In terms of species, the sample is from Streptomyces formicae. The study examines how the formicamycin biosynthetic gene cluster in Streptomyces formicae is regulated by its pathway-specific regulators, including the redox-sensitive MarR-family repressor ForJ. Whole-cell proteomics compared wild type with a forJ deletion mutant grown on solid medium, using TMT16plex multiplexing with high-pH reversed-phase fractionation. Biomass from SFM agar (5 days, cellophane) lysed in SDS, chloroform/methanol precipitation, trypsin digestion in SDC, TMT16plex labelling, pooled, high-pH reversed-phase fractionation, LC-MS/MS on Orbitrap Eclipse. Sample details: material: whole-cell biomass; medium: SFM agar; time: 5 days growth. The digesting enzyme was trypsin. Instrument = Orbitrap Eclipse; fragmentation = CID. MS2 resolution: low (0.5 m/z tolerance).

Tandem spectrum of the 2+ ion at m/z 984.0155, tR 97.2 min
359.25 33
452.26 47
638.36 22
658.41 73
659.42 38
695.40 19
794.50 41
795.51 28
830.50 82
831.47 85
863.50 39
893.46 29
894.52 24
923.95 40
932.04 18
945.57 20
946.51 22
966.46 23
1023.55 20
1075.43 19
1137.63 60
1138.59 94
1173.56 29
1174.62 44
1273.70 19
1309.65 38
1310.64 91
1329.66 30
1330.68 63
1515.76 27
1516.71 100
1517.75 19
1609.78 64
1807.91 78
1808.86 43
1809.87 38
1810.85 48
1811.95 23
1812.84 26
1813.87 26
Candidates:
#1 [TMTpro]-FWGVVEDGDIADLAR (confidence 99%)
Mods: a TMTpro tag on the N-terminus | Monoisotopic mass: 1966.0121 Da | Precursor error: +2.2 ppm | Explained intensity: 35% | Bonds covered: 9 of 14 | Species: Streptomyces formicae | Observed mass: 1966.016 Da
Fragment ions:
* 830.50 = y8+
* 658.41 = y6+
* 1137.63 = b7+
* 452.26 = b1+
* 794.50 = b4+
* 659.42 = y6+ isotope
* 1309.65 = b9+
* 359.25 = y3+
* 1329.66 = y13+
* 893.46 = b5+
* 1173.56 = y11+
* 1515.76 = y14+
* 638.36 = b2+
* 945.57 = y9+
* 695.40 = b3+